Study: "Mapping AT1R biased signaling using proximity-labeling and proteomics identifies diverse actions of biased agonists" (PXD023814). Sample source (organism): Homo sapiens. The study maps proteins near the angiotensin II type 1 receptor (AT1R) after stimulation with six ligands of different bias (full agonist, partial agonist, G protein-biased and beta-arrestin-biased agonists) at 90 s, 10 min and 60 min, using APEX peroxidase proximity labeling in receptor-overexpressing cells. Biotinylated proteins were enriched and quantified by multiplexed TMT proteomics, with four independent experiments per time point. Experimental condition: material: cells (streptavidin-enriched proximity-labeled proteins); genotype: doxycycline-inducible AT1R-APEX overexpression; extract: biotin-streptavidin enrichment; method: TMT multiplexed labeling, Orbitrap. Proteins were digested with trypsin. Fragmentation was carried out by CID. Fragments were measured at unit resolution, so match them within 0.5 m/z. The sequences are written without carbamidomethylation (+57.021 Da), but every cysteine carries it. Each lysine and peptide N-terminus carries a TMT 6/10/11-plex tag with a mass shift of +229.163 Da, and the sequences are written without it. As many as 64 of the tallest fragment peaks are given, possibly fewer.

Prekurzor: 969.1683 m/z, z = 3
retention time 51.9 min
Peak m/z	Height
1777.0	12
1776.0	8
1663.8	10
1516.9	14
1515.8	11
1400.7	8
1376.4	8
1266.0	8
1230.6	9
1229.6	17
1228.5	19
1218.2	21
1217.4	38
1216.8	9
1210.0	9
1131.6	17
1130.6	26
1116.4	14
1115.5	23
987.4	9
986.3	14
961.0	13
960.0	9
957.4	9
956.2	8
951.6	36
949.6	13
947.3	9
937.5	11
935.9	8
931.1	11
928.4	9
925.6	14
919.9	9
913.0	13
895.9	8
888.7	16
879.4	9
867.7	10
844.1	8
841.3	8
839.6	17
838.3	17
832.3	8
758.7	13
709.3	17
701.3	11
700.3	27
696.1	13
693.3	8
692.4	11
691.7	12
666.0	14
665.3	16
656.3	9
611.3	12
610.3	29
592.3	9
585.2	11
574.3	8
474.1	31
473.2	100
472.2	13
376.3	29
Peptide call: IEIDNGDELTADFLYEEVHPK
Match confidence: confident
Competing matches: none close
Modifications: only the fixed ones | Formula: C125[13C]8H203N27[15N]2O43 | Calculated monoisotopic mass: 2904.4799 Da | Error: +1.1 ppm | Explained intensity: 63% | Protein's organism: Homo sapiens | Measured neutral mass: 2904.483 Da
Matched peaks:
- 376.3: y1
- 473.2: y2
- 610.3: y3
- 709.3: y4
- 838.3: y5
- 1130.6: y7
- 839.6: y12^2+
- 895.9: y13^2+
- 472.2: b2
- 585.2: b3
- 700.3: b4
- 1115.5: b8
- 1228.5: b9
- 665.3: b10^2+
- 1400.7: b11
- 832.3: b13^2+
- 888.7: b14^2+
- 1266.0: b20^2+
- 592.3: y3-H2O
- 951.6: y14-H2O^2+
- 656.3: b10-H2O^2+
- 879.4: b14-H2O^2+
- 961.0: b15-H2O^2+ or y14^2+
- 1217.4: y19^2+ or b19^2+
- 474.1: y2 isotope
- 611.3: y3 isotope
- 701.3: b4 isotope
- 1116.4: b8 isotope
- 1131.6: y7 isotope
- 1229.6: b9 isotope